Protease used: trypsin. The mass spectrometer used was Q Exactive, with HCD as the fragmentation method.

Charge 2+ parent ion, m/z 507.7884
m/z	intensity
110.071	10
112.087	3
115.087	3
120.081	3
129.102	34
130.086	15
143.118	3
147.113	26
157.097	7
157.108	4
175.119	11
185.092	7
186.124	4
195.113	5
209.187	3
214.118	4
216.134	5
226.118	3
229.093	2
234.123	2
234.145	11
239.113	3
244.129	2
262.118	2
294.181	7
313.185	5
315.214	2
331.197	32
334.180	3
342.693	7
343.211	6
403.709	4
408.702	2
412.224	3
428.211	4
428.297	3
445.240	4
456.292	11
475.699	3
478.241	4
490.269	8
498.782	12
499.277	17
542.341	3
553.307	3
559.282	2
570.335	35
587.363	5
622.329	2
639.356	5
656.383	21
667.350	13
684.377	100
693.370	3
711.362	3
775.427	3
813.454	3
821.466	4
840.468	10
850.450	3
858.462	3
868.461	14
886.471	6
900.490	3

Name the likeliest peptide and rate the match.
RSVLNNPSK (0.99)

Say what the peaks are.
- y(1), 147.113
- y(2), 234.145
- y(3), 331.197
- y(4), 445.240
- y(5), 559.282
- y(8), 858.462
- b(3), 343.211
- b(4), 456.292
- b(5), 570.335
- b(6), 684.377
- b(6)++, 342.693
- b(8), 868.461
- y(1)-H2O, 129.102
- y(1)-NH3, 130.086
- y(2)-H2O, 216.134
- y(3)-H2O, 313.185
- y(4)-NH3, 428.211
- y(4)-H2O++, 214.118
- b(5)-NH3, 553.307
- b(6)-NH3, 667.350
- b(6)-NH3++, 334.180
- b(8)-H2O, 850.450
- a(3), 315.214
- a(4), 428.297
- a(5), 542.341
- a(6), 656.383
- a(8), 840.468
- prec-H2O++, 498.782
- prec-NH3++, 499.277
- internal PS-CO, 157.097
- internal PS, 185.092
- internal NN, 229.093
- imm R-NH3, 112.087